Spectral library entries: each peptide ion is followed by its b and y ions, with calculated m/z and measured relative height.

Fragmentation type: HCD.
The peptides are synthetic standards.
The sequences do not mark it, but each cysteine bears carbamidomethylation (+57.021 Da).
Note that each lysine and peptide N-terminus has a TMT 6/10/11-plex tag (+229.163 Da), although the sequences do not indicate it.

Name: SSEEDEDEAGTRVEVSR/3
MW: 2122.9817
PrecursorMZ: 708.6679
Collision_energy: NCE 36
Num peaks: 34
175.12 29 y1
262.15 4 y2
317.20 8 b1
361.22 17 y3
373.22 2 y6(2+)
404.23 5 b2
423.74 2 y7(2+)
452.25 3 y8(2+)
487.77 59 y9(2+)
490.26 7 y4
533.28 16 b3
552.29 100 y10(2+)
589.33 14 y5
609.81 17 y11(2+)
662.32 20 b4
674.33 52 y12(2+)
731.84 10 y13(2+)
768.34 8 b12(2+)
777.35 49 b5
796.36 9 y14(2+)
817.87 2 b13(2+)
860.88 3 y15(2+)
882.39 26 b14(2+)
903.50 2 y8
904.40 12 y16(2+)
906.39 18 b6
931.93 8 b15(2+)
975.44 24 b16(2+)
1021.42 66 b7
1103.58 2 y10
1150.46 23 b8
1221.50 6 b9
1278.52 2 b10
1379.56 1 b11

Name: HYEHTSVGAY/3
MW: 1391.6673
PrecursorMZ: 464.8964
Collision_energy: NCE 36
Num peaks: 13
182.08 93 y1
253.12 7 y2
330.17 4 b3(2+)
367.23 19 b1
398.70 73 b4(2+)
449.22 41 b5(2+)
492.74 34 b6(2+)
530.29 18 b2
542.27 2 b7(2+)
570.79 19 b8(2+)
659.34 100 b3
796.39 21 b4
897.44 2 b5

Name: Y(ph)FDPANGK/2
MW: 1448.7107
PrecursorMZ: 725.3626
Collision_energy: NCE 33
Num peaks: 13
376.28 6 y1
433.30 14 y2
473.20 11 b1
547.34 7 y3
618.38 2 y4
620.27 5 b2
715.43 90 y5
735.30 100 b3
830.46 5 y6
903.39 4 b5
977.53 4 y7
1017.43 4 b6
1074.45 2 b7

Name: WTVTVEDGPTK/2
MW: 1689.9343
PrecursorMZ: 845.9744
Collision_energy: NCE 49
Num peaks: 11
376.28 46 y1
416.25 100 b1
477.32 7 y2
517.30 74 b2
574.38 11 y3
616.37 22 b3
631.40 33 y4
717.41 15 b4
746.42 3 y5
816.48 2 b5
875.47 2 y6

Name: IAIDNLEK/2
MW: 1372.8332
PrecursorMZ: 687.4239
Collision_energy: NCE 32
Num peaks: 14
343.25 86 b1
376.28 70 y1
414.29 75 b2
505.32 35 y2
527.38 38 b3
618.40 21 y3
642.40 100 b4
732.45 93 y4
756.45 31 b5
847.47 60 y5
869.53 22 b6
960.56 38 y6
998.57 33 b7
1031.59 95 y7